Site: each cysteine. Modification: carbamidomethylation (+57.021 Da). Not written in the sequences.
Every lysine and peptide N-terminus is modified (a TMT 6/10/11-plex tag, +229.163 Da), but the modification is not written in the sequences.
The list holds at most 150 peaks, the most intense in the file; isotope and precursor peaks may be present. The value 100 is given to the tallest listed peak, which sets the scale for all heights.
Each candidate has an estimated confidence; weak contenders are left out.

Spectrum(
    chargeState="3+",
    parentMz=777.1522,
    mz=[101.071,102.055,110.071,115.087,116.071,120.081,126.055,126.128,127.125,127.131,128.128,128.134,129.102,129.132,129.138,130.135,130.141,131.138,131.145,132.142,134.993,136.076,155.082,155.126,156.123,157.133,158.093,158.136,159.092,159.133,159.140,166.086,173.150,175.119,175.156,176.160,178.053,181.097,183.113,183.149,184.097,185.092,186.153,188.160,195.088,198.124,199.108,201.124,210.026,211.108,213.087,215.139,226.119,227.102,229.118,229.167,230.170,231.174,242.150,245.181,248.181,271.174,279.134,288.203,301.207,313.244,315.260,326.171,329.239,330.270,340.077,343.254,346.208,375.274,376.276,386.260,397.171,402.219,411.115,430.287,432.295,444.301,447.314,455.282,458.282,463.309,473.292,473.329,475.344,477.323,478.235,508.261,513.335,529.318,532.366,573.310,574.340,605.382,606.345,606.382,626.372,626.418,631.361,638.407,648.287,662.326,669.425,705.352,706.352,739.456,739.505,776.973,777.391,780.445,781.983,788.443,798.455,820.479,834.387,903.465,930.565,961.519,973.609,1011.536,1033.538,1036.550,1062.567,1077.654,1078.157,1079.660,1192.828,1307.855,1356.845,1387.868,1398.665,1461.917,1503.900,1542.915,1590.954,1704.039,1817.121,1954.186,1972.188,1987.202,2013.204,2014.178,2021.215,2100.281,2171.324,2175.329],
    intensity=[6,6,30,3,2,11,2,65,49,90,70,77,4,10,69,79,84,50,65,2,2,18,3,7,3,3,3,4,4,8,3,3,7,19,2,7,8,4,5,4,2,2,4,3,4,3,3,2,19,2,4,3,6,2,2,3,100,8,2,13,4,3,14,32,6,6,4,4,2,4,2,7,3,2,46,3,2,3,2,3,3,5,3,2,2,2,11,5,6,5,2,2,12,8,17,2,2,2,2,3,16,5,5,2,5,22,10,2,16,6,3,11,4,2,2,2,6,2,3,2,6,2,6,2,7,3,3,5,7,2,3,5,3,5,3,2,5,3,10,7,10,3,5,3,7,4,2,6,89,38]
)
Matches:
1. LSKGEMKELLHK - 99%
PTMs: only the fixed ones; Precursor mass error: -1.1 ppm; Backbone bonds with an ion: 9 of 11; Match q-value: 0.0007; From protein: Protein S100-A2 (S100A2, P29034); Position in protein: 30-41
Explained peaks:
mz,ion
376.276,y1
513.335,y2
626.418,y3
739.505,y4
1356.845,y7
1542.915,y9
1987.202,y11
343.254,b1
430.287,b2
973.609,b5
1461.917,b7
1590.954,b8
1704.039,b9
1817.121,b10
1954.186,b11
315.260,a1
102.055,imm E
110.071,imm H
230.170,whole tag
126.128,reporter ion
127.125,reporter ion
127.131,reporter ion
128.128,reporter ion
128.134,reporter ion
129.132,reporter ion
129.138,reporter ion
130.135,reporter ion
130.141,reporter ion
131.138,reporter ion
131.145,reporter ion
132.142,reporter ion iso1
231.174,whole tag iso1

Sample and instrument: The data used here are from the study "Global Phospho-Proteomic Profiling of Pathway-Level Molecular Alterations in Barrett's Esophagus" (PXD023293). The sample was taken from Homo sapiens. Sample conditions: material: esophageal biopsy; multiplexed: Barrett's esophagus, paired adjacent normal and non-Barrett's control biopsies. Proteolytic enzyme: trypsin. The mass spectrometer was Q Exactive HF-X. Note that fragments of known charge are reported as if singly charged.